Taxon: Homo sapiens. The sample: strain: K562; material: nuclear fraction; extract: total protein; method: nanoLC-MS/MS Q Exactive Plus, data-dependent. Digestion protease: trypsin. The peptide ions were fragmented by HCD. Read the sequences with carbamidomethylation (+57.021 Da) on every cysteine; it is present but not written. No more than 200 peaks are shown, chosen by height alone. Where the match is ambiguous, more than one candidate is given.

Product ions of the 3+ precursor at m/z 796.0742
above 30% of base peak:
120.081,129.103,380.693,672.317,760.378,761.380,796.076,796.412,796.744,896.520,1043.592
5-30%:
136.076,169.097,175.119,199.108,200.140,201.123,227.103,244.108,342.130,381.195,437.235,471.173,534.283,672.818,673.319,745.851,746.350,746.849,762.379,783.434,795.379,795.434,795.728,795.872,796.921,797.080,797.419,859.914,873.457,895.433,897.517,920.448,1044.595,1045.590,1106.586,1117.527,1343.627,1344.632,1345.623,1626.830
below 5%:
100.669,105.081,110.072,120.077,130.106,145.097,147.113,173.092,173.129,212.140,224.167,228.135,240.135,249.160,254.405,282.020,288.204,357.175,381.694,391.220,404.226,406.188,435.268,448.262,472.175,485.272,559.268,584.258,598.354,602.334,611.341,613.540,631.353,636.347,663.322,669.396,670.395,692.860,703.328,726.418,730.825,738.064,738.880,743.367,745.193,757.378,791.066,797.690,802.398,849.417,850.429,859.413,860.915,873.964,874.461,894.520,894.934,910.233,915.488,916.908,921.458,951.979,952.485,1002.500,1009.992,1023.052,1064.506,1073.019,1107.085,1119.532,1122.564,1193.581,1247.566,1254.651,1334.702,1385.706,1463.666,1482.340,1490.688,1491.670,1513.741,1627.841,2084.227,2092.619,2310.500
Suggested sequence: KLQDLAGGIFPEDEIPEKACR
ID confidence: confident
Mods: only the fixed ones
Formula: C104H168N28O34S
Theoretical neutral mass: 2385.1998 Da
Precursor mass error: +0.4 ppm
Explained intensity: 72%
Organism: Homo sapiens
Residues whose order the peaks leave open: K1-L2, Q3-D4, P11-E12, A19-C20
Matched peaks: 760.378: y6+ | 796.412: parent+++ M+1 | 796.076: parent+++ | 120.081: immonium F | 672.317: y11++ | 380.693: y6++ | 1043.592: b10+ | 761.380: y6+ M+1 | 896.520: b9+ | 796.744: parent+++ M+2 | 1343.627: y11+ | 672.818: y11++ M+1 | 797.080: parent+++ M+3 | 471.173: int. PEDE | 342.130: int. PED | 1344.632: y11+ M+1 | 381.195: y6++ M+1 | 1044.595: b10+ M+1 | 746.350: y12++ M+1 | 745.851: y12++ | 783.434: b8+ | 227.103: int. PE | 762.379: y6+ M+2 | 175.119: y1+ | 534.283: y4+ | 873.457: y7+ | 746.849: y12++ M+2 | 1117.527: y9+ | 437.235: y7++ | 897.517: b9+ M+1 | 895.433: y16++ M+1 | 673.319: y11++ M+2 | 1626.830: b15+ | 859.914: y15++ M+1 | 1045.590: b10+ M+2 | 199.108: int. PE-CO | 200.140: int. KA | 584.258: int. PEDEI | 894.934: y16++ | 1513.741: b14+ | 485.272: b4+ | 1002.500: y8+ | 669.396: b6+ | 228.135: int. GGI | 859.413: y15++ | 406.188: y3+ | 472.175: int. PEDE M+1 | 757.378: b14++ | 357.175: int. LQD | 1064.506: y19-NH3++ | 381.694: y6++ M+2 | 874.461: y7+ M+1 | 559.268: y9++ | 802.398: y13++ | 1073.019: y19++ | 692.860: b13++ | 1627.841: b15+ M+1 | 1490.688: y12+ | 670.395: b6+ M+1 | 598.354: b5+ | 726.418: b7+ | 663.322: y5+